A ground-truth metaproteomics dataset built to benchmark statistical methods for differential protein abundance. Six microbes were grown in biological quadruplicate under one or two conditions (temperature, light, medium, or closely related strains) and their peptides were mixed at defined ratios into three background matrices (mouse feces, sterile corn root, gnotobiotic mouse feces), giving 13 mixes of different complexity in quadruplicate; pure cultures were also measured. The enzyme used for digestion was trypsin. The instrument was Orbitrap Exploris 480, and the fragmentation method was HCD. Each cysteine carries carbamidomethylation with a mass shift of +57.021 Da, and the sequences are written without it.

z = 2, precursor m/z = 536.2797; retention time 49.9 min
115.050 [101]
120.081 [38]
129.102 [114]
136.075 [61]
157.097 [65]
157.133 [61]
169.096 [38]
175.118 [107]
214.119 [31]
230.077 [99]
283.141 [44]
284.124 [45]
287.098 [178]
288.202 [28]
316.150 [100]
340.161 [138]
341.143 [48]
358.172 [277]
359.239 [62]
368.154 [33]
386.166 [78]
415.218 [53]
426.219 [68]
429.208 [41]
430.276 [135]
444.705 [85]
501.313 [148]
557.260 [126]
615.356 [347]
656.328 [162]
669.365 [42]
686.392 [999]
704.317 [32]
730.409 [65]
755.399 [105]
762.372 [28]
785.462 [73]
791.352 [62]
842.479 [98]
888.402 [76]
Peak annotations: 175.118 y1, 288.202 y2, 359.239 y3, 430.276 y4, 501.313 y5, 615.356 y6, 686.392 y7, 785.462 y8, 842.479 y9, 115.050 b2, 230.077 b3, 287.098 b4, 386.166 b5, 669.365 y7-NH3, 368.154 b5-H2O, 358.172 a5, 129.102 int. GV-CO, 157.097 int. GV, 214.119 int. AAA
Sequence: GGDGVANAAALR
Match probability: 99%
Monoisotopic mass: 1070.5469 Da
Matched intensity: 67%
Bonds covered: 10 of 11
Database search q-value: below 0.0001
Order not fixed by the main ion series: none